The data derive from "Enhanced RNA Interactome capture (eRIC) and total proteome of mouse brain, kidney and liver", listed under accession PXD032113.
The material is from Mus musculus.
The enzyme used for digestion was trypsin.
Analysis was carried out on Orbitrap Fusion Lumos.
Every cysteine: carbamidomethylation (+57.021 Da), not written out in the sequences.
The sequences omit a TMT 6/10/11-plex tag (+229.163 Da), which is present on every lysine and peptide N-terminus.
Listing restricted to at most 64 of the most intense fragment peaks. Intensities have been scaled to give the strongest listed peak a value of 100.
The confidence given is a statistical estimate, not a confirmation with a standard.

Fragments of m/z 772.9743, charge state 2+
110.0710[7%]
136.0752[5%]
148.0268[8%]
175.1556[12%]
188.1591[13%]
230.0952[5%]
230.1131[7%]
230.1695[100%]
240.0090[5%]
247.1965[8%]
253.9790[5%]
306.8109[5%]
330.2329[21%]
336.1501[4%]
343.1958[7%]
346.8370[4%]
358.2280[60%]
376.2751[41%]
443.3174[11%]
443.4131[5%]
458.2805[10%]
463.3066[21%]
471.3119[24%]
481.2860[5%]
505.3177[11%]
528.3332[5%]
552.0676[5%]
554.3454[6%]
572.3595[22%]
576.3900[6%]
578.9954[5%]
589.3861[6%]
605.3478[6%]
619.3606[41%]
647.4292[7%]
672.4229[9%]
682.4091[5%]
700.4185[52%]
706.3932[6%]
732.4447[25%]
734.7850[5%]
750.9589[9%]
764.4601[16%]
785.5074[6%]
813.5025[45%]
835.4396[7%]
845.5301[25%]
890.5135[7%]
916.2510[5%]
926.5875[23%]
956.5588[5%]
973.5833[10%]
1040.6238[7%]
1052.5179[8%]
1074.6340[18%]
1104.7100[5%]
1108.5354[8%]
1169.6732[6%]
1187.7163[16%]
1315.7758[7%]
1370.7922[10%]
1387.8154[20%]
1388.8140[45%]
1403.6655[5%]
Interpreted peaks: {"230.1131": "internal TQ", "230.1695": "intact tag", "330.2329": "a1", "343.1958": "internal LTQ", "358.2280": "b1", "376.2751": "y1", "443.3174": "a2", "471.3119": "b2", "505.3177": "y2", "554.3454": "b3-H2O", "572.3595": "b3", "619.3606": "y3", "672.4229": "a4", "682.4091": "b4-H2O", "700.4185": "b4", "732.4447": "y4", "764.4601": "p-NH3^2+", "785.5074": "a5", "813.5025": "b5", "845.5301": "y5", "926.5875": "b6", "956.5588": "y6-NH3", "973.5833": "y6", "1040.6238": "b7", "1074.6340": "y7", "1169.6732": "b8", "1187.7163": "y8"}
Best match: QLTQLINEK
Reliability: secure
Chemical formula: C63[13C]8H123N15[15N]2O20
Theoretical neutral mass: 1543.9339 Da
Error: +0.1 ppm
Bonds covered: 8 of 8
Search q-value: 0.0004
Protein match: Thyroid hormone receptor interactor 11 (Trip11, B2RY51)
Observed mass: 1543.934 Da